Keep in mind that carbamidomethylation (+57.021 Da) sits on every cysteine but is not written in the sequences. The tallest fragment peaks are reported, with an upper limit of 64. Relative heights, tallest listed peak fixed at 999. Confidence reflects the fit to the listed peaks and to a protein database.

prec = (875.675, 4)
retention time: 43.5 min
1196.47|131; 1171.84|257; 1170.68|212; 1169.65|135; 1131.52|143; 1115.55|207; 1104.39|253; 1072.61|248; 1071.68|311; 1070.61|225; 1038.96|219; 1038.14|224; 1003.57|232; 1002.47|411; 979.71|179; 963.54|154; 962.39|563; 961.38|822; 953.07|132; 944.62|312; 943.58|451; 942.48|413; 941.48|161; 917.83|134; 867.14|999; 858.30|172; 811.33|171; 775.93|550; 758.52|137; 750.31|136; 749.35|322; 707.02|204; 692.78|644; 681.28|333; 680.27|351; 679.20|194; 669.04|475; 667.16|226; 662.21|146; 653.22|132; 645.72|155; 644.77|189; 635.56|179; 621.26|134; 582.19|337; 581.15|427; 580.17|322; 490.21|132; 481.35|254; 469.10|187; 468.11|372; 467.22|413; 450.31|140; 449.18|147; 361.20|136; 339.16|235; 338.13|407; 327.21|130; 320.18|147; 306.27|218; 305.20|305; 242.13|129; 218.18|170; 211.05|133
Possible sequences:
- VAAEEVENHLLAHPAVHDAAMVSM(ox)PDQFLGER [65%]
- VAAEEVENHLLAHPAVHDAAM(ox)VSMPDQFLGER [20%]
Protein match: 2,3-dihydroxybenzoate-AMP ligase (dhbE, P40871) | Species: Bacillus subtilis | Precursor neutral mass: 3498.671 Da
Peaks accounted for, assuming the first: {"961.38": "y8", "692.78": "b20^3", "962.39": "y8 M+1", "669.04": "b19^3", "1002.47": "b19^2", "749.35": "y6", "481.35": "y8^2 or b9-18^2", "1038.14": "b20^2", "750.31": "y6 M+1", "361.20": "y3", "621.26": "y5", "490.21": "b9^2", "242.13": "b3"}

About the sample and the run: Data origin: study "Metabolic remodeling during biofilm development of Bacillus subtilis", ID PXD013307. Source species: Bacillus subtilis subsp. subtilis NCIB 3610 = ATCC 6051 = DSM 10. Digestion of the proteins employed trypsin. For these spectra the fragmentation method was HCD. Fragment m/z values are accurate only to about 0.5.